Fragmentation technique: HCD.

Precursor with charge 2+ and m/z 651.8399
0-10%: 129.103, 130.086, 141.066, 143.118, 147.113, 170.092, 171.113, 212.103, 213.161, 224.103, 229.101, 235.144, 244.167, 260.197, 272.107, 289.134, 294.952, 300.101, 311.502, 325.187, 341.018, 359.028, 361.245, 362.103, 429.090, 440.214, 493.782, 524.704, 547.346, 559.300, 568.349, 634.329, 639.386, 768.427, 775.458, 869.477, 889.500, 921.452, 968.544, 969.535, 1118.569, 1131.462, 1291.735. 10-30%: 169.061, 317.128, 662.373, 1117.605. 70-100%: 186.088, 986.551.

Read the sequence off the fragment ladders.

At charge 2+, a precursor m/z of 651.8399 gives a neutral mass of 1301.665 Da.

Here is the y series, read from the C-terminus and starting from water plus a proton (19.018):
y1 147.113: +128.095 = K
y2 260.197: +113.084 = L/I
y3 361.245: +101.048 = T
y5 547.346: +186.101 = tentatively S + V, order unknown
y6 662.373: +115.027 = D
y7 775.458: +113.085 = L/I
y8 889.500: +114.042 = N
y9 986.551: +97.051 = P
Last y ion to MH+: 316.12 = tentatively C(+57.02) + R, order unknown

Reading from the N-terminal end, the b series starts at a proton (1.007):
b2 186.088: +185.081 = tentatively A + N, or G + Q, order unknown
b3 317.128: +131.040 = M

These steps get as far as [185.081 Da]MPNLD[186.101 Da]TLK, leaving the gaps open. L = Leu or Ile.

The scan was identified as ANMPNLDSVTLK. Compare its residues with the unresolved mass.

- AN: calculated 185.080, observed 185.081
- SV: calculated 186.100, observed 186.101
Its calculated mass is 1301.665 Da, and the precursor gives 1301.665.

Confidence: 0.99
Interpreted peaks:
147.113 → y1
260.197 → y2
361.245 → y3
547.346 → y5
662.373 → y6
775.458 → y7
889.500 → y8
986.551 → y9
493.782 → y9^2+
559.300 → y10^2+
186.088 → b2
317.128 → b3
129.103 → y1-18
130.086 → y1-17
968.544 → y9-18
969.535 → y9-17
169.061 → b2-17
300.101 → b3-17
289.134 → a3
212.103 → internal-PN
229.101 → internal-MP
325.187 → internal-PNL
440.214 → internal-PNLD